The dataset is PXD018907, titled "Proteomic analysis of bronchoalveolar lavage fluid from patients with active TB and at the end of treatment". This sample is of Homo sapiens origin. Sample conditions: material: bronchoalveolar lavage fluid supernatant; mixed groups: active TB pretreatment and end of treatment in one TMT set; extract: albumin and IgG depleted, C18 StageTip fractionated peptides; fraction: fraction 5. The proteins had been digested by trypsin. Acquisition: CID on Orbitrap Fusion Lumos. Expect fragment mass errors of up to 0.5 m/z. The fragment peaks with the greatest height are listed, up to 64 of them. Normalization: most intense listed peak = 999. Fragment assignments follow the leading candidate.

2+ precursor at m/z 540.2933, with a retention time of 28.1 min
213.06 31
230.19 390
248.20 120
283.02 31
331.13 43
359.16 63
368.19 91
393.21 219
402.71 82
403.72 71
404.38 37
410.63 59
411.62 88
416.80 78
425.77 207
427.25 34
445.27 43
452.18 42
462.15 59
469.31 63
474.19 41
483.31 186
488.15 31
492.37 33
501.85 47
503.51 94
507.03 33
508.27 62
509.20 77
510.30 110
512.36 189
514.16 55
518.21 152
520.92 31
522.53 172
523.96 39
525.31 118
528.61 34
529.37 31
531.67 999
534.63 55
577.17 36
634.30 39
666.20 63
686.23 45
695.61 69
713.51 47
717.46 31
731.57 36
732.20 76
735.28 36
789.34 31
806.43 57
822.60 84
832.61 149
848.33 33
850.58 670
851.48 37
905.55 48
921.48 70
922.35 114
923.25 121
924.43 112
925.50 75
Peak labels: 331.13 [a1]; 359.16 [b1]; 503.51 [y4]; 531.67 [precursor-H2O++]; 577.17 [b3]; 905.55 [b6]
Ranked matches:
1. [TMT6plex]-EAM[Oxidation]TRAR (0.55)
2. something unlisted (0.45)
Observed mass: 1078.572 Da